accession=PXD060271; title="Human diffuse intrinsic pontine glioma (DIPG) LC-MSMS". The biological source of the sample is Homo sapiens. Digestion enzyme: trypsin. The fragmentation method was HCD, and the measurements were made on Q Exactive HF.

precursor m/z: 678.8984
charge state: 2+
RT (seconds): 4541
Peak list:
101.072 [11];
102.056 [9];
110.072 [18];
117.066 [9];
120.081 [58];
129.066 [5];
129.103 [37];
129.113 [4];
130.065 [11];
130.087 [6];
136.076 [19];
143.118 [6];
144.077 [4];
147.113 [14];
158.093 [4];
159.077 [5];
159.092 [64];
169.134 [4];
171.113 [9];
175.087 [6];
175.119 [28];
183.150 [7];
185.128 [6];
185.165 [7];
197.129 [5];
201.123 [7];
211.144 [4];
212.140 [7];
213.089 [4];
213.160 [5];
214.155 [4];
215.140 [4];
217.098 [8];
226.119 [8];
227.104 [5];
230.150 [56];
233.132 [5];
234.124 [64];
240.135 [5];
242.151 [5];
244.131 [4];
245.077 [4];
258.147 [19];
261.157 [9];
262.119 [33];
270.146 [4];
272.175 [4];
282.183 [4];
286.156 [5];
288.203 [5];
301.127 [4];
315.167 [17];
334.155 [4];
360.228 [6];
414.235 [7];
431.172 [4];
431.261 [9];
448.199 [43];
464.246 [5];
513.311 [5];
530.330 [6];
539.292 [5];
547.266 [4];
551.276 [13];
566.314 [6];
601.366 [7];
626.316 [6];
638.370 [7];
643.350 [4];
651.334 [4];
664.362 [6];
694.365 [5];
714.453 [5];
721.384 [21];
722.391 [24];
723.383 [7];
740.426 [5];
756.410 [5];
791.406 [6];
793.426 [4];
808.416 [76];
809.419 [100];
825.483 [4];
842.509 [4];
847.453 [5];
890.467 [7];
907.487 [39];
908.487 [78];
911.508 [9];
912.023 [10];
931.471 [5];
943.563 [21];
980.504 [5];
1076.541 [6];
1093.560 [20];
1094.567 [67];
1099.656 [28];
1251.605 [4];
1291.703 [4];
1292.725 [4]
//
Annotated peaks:
* 101.07 = Imm-Q
* 117.07 = a1
* 129.10 = y1-H2O
* 130.09 = y1-NH3
* 147.11 = y1
* 230.15 = a2
* 240.14 = b2-H2O
* 244.13 = y2-NH3
* 258.15 = b2
* 261.16 = y2
* 315.17 = b3
* 360.23 = y3
* 414.24 = b4
* 431.26 = y4
* 513.31 = y5-NH3
* 530.33 = y5
* 601.37 = y6
* 626.32 = b6-NH3
* 643.35 = b6
* 714.45 = y7
* 825.48 = y8-NH3
* 842.51 = y8
* 943.56 = y9
* 1099.66 = y11
Best candidate: [+57.0215]-SLGVTQLAVAVNK [0.70]